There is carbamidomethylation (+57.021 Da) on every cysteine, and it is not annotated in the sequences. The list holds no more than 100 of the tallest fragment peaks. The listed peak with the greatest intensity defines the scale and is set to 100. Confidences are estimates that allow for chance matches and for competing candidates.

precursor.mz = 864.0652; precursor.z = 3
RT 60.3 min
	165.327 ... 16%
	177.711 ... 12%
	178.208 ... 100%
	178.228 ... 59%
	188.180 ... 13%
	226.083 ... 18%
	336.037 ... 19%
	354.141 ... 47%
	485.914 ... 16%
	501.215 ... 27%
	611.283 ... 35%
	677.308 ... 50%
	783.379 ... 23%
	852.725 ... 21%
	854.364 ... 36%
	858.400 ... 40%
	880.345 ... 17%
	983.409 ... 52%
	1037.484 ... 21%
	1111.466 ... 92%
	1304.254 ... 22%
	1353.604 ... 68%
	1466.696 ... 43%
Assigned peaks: y5 611.283, y7 854.364, y8 983.409, y9 1111.466, y10 1353.604, y10 2+ 677.308, y11 1466.696, y12 2+ 783.379, b2-NH3 226.083, b3-NH3 354.141, b4-NH3 501.215, b7-NH3 880.345, precursor-NH3 3+ 858.400
Peptide: QNQFYDTQVIK[+114.0429]QENESGYER (0.90)
Calculated mass: 2589.1732 Da
Precursor mass error: +0.2 ppm
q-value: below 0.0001
Precursor neutral mass: 2589.174 Da
Order taken from the database: Q1-Q8, N14-E15, S16-R20

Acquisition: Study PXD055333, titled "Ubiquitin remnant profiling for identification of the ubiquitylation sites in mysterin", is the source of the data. Biological source: Homo sapiens. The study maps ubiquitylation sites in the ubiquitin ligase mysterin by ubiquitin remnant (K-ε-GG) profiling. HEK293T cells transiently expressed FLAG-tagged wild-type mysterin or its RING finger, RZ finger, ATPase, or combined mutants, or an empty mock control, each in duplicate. Conditions of this sample: strain: HEK293T; material: cells; extract: K-ε-GG ubiquitin remnant peptide enrichment. The sample was digested using trypsin. The instrument was Orbitrap Fusion Lumos, and the fragmentation method was HCD.